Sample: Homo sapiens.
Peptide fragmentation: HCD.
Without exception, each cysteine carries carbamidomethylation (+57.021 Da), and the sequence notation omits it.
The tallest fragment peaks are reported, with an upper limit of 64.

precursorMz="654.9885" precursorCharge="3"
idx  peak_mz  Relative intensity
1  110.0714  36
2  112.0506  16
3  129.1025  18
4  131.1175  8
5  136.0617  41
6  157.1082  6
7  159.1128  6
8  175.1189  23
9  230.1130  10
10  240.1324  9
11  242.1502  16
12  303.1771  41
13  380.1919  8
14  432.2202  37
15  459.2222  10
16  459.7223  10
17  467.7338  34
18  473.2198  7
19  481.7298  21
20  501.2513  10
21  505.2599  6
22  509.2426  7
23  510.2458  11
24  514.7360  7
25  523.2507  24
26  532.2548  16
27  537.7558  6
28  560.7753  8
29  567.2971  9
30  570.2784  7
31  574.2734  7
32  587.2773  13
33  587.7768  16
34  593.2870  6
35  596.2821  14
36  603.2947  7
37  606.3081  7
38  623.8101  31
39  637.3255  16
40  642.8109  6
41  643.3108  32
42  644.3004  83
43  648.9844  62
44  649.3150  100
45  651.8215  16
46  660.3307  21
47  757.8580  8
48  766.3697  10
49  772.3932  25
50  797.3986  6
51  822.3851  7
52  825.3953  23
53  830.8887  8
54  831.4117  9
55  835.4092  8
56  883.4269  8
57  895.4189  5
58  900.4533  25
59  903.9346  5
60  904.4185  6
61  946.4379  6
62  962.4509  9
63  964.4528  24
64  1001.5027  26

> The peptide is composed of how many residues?
The peptide is 17 residues long.

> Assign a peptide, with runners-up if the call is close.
{"RSVSHGSNHTQKPDEQR": 0.99}

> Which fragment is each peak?
H immonium: 110.07
y1-H2O: 157.11
y1: 175.12
int. TQ: 230.11
y2: 303.18
y3: 432.22
b9-NH3²⁺: 473.22
b9²⁺: 481.73
y8²⁺: 501.25
b10-H2O²⁺: 523.25
b10²⁺: 532.25
y9-H2O²⁺: 560.78
b5: 567.30
b11-H2O²⁺: 587.28
b11-NH3²⁺: 587.78
b11²⁺: 596.28
b6-H2O: 606.31
y5: 644.30
precursor-H2O³⁺: 648.98
precursor-NH3³⁺: 649.32
b12-NH3²⁺: 651.82
b12²⁺: 660.33
b14-NH3²⁺: 757.86
b14²⁺: 766.37
y6: 772.39
a8: 797.40
b15-NH3²⁺: 822.39
b8: 825.40
b15²⁺: 830.89
y7-NH3: 883.43
y16-NH3²⁺: 895.42
y7: 900.45
y16²⁺: 903.93
b9: 962.45
y8: 1001.50

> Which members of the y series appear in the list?
y1, y2, y3, y5, y6, y7, y8 and y16.

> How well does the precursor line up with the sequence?
Taking 654.9878 as the calculated m/z, the error equals +1.1 ppm.

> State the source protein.
Protein PRRC2C (PRRC2C, Q9Y520), residues 923 to 939.